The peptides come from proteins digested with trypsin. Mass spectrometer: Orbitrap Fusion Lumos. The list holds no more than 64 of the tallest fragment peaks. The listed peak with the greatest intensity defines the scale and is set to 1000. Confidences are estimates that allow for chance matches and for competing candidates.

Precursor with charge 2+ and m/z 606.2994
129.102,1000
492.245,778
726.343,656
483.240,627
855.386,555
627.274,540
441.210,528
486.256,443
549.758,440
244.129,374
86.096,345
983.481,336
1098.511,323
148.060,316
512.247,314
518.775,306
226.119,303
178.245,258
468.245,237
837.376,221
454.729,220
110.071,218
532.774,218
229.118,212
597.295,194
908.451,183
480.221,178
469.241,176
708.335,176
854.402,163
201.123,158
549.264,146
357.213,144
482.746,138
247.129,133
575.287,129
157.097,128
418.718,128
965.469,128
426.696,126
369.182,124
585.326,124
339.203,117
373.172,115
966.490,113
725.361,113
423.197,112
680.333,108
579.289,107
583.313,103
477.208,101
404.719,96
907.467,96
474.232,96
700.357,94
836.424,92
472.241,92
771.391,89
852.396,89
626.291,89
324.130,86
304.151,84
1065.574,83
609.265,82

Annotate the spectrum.
148.060: y1, 247.129: y2, 304.151: y3, 441.210: y4, 512.247: y5, 627.274: y6, 726.343: y7, 855.386: y8, 983.481: y9, 492.245: y9++, 1098.511: y10, 549.758: y10++, 229.118: b2, 357.213: b3, 486.256: b4, 585.326: b5, 700.357: b6, 771.391: b7, 908.451: b8, 454.729: b8++, 965.469: b9, 483.240: b9++, 532.774: b10++, 423.197: y4-H2O, 609.265: y6-H2O, 708.335: y7-H2O, 837.376: y8-H2O, 339.203: b3-H2O, 468.245: b4-H2O, 474.232: b9-H2O++, 201.123: a2, 597.295: prec-H2O++, 129.102: int(GV-CO), 157.097: int(GV), 244.129: int(DK), 324.130: int(N[Deamidated]AH), 373.172: int(DKE), 472.241: int(DKEV), 86.096: L/I immonium, 110.071: H immonium

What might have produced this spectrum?
IDKEVN[Deamidated]AHGVE (very high)